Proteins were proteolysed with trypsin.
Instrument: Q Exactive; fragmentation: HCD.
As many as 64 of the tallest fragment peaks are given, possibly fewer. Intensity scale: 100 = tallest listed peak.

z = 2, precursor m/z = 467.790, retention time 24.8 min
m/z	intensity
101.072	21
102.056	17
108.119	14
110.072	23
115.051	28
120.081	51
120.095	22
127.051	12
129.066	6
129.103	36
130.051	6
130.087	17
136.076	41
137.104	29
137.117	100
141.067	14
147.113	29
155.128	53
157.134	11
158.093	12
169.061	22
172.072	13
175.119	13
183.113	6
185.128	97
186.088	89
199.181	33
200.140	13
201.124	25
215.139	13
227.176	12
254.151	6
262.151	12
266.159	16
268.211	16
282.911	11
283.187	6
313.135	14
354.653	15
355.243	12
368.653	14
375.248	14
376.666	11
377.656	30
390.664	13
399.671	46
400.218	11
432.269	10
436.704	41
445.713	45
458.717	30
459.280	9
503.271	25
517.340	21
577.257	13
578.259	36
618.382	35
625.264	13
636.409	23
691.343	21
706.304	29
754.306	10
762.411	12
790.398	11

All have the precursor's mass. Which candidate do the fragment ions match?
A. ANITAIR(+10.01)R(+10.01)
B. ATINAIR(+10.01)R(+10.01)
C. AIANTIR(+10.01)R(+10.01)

ANITAIR(+10.01)R(+10.01) (A). The b and y ions that match come to 6 for A, 3 for B and 3 for C.

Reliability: firm
Ions assigned:
y1: 185.13
y5: 636.41
y6^2: 375.25
y7^2: 432.27
b2: 186.09
b4: 400.22
b2-17: 169.06
a2: 158.09
parent-17^2: 459.28